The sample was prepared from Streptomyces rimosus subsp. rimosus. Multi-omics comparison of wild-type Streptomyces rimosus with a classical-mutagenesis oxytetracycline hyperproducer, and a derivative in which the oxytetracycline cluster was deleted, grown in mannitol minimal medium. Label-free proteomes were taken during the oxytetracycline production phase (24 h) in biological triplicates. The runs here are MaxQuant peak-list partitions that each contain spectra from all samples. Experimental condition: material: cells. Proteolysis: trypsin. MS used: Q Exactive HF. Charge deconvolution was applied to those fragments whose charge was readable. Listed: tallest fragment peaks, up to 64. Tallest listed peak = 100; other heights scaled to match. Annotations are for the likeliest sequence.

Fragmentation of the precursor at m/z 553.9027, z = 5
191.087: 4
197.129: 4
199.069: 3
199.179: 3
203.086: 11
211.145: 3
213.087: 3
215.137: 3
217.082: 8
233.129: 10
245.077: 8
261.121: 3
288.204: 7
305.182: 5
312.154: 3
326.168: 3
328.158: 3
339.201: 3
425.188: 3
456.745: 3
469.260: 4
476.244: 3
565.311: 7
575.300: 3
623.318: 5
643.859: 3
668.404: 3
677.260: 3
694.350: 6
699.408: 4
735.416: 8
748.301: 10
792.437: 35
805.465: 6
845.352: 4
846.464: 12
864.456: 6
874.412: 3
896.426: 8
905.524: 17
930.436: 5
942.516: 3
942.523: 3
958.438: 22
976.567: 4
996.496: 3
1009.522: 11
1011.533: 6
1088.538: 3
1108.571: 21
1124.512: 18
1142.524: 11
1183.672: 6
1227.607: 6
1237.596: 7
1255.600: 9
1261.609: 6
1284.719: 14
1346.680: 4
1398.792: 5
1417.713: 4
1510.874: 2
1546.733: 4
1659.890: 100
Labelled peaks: {"y(3)": 305.182, "y(6)": 668.404, "y(7)": 805.465, "y(8)": 942.523, "y(11)": 1183.672, "y(12)": 1284.719, "y(13)^2": 699.408, "y(14)": 1510.874, "b(6)": 677.260, "b(7)": 748.301, "b(8)": 845.352, "b(9)": 958.438, "b(11)": 1142.524, "b(12)": 1255.600, "b(11)-H2O": 1124.512, "b(12)-H2O": 1237.596, "a(9)": 930.436, "a(12)": 1227.607}
Best hit: HSDAEHAPIPSLLLTAAVHHHLIGTK (secure)
PTMs: none | Monoisotopic mass: 2764.4773 Da | Error: -0.1 ppm | Bonds covered: 13 of 25 | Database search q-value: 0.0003 | Protein: Glutamate synthase (NADPH) large chain (gltB1, A0ABY3ZAX9) | Residues: 649-674 | Species: Streptomyces rimosus